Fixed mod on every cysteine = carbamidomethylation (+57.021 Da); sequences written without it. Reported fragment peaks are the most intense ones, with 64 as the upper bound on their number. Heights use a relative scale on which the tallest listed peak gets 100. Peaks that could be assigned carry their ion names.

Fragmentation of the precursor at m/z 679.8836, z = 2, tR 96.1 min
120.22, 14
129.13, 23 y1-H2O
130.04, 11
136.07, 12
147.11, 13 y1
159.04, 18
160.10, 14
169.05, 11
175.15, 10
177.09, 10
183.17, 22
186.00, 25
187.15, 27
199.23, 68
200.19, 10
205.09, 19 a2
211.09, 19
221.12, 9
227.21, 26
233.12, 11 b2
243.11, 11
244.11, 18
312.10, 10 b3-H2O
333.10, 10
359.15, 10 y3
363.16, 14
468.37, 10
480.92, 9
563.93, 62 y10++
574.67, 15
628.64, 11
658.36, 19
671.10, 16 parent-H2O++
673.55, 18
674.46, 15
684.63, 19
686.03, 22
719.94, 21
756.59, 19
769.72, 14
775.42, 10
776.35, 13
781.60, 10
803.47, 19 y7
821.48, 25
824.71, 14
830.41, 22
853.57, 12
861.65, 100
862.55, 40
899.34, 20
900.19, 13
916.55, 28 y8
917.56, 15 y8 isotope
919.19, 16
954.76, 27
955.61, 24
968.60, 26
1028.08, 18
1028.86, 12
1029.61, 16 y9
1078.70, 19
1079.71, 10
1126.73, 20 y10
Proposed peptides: {"MTPLLEVTDLVK": "99%"}
PTMs: none | Elemental formula: C61H107N13O19S | Monoisotopic mass: 1357.7527 Da | Error: -0.0 ppm | Intensity explained: 21% | Cleavages seen: 6 of 11 | Protein match: Oligopeptide transport ATP-binding protein AppF (MSMEG_0639, A0QQ61) | Position in protein: 1-12 | Taxon: Mycolicibacterium smegmatis | Observed mass: 1357.753 Da | Order not shown by the fragments: M1-T2, E6-D9, L10-V11

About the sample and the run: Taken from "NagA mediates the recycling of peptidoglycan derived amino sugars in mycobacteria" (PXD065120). The sample comes from Mycolicibacterium smegmatis. The protein sample was treated with trypsin for digestion. What were the spectra measured on? Orbitrap Fusion. Expect fragment mass errors of up to 0.5 m/z.